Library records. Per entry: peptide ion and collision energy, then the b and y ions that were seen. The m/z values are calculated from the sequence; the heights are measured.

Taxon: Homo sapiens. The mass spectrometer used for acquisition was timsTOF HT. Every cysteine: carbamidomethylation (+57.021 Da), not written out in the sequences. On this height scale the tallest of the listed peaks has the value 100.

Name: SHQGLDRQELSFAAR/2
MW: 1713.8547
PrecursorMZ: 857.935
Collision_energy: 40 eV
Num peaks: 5
317.193 96 y3
464.262 100 y4
638.289 41 b6
921.479 76 y8
1077.580 26 y9

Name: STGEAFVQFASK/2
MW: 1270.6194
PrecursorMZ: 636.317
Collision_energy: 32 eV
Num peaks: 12
305.182 66 y3
375.151 54 b4
446.188 58 b5
452.250 57 y4
580.309 29 y5
593.257 19 b6
679.377 100 y6
692.325 46 b7
826.446 31 y7
897.483 22 y8
1083.547 57 y10
1184.595 29 y11

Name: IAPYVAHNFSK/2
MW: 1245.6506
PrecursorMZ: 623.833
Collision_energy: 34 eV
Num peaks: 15
234.145 31 y2
381.213 48 y3
445.245 19 b4
495.256 20 y4
544.313 18 b5
615.350 16 b6
632.315 43 y5
703.352 100 y6
802.421 93 y7
866.452 18 b8
965.484 33 y8
1013.520 9 b9
1062.537 38 y9
1100.552 16 b10
1133.574 24 y10

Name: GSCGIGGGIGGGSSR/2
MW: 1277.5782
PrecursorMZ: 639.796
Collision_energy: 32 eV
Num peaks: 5
475.197 53 b5
690.353 49 y8
804.396 54 y10
917.480 100 y11
974.501 44 y12

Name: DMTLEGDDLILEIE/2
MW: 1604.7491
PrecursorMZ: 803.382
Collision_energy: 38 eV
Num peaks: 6
247.075 85 b2
390.187 43 y3
503.271 30 y4
590.249 34 b5
990.408 100 b9
1103.493 61 b10

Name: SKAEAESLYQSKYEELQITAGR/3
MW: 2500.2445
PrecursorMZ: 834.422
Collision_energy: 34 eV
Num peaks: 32
232.140 50 y2
287.171 63 b3
404.225 58 y4
416.214 61 b4
487.251 46 b5
517.309 87 y5
616.294 90 b6
645.368 52 y6
654.351 93 y11++
661.833 46 b12++
697.867 100 y12++
703.326 34 b7
743.365 57 b13++
758.452 33 y7
807.886 71 b14++
816.410 40 b8
872.407 33 b15++
887.495 32 y8
899.970 46 y15++
928.949 34 b16++
943.486 42 y16++
992.979 70 b17++
1008.008 23 y17++
1016.537 39 y9
1043.526 51 y18++
1107.532 38 b10
1108.047 37 y19++
1143.566 33 y20++
1179.600 27 y10
1194.564 75 b11
1307.695 71 y11
1394.727 51 y12